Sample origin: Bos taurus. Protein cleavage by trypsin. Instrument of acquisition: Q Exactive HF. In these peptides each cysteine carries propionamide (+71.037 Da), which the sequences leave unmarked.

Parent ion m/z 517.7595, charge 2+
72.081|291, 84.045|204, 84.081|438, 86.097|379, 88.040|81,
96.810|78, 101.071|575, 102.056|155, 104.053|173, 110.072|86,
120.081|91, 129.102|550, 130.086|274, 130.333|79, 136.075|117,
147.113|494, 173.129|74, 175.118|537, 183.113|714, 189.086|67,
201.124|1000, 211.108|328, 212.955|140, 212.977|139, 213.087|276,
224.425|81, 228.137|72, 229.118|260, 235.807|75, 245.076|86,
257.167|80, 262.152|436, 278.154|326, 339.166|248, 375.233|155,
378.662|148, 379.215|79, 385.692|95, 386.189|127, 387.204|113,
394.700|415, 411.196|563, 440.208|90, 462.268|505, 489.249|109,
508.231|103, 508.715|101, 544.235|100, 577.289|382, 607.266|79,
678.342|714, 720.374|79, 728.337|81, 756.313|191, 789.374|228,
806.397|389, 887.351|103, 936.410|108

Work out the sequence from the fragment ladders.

Precursor neutral mass is 1033.504 Da (m/z 517.7595, charge state 2+).

y series read C-terminus first; origin at water plus a proton (19.018):
y1 175.118: +156.100 = R
y2 262.152: +87.034 = S
y3 375.233: +113.081 = L/I
y4 462.268: +87.035 = S
y5 577.289: +115.021 = D
y6 678.342: +101.053 = T
y7 806.397: +128.055 = Q
From the final y ion to the whole peptide (MH+): 228.11 = a gap that fits D + L/I, or E + V (order open)

That gives [gap 228.11]QTDSLSR; these steps do not settle the rest. Leu and Ile weigh the same, so both are written L.

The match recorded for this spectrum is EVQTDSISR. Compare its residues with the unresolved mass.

The gap of 228.11 is EV, calculated 228.111.
The whole peptide comes to 1033.504 Da, against 1033.504 measured.

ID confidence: firm
Fragment annotation: {"175.118": "y1", "262.152": "y2", "375.233": "y3", "462.268": "y4", "577.289": "y5", "678.342": "y6", "806.397": "y7", "229.118": "b2", "789.374": "y7-NH3", "394.700": "y7-H2O++", "211.108": "b2-H2O", "339.166": "b3-H2O", "440.208": "b4-H2O", "102.056": "a1", "201.124": "a2", "72.081": "immonium V", "84.045": "immonium E-H2O", "86.097": "immonium L/I", "88.040": "immonium D", "101.071": "immonium Q"}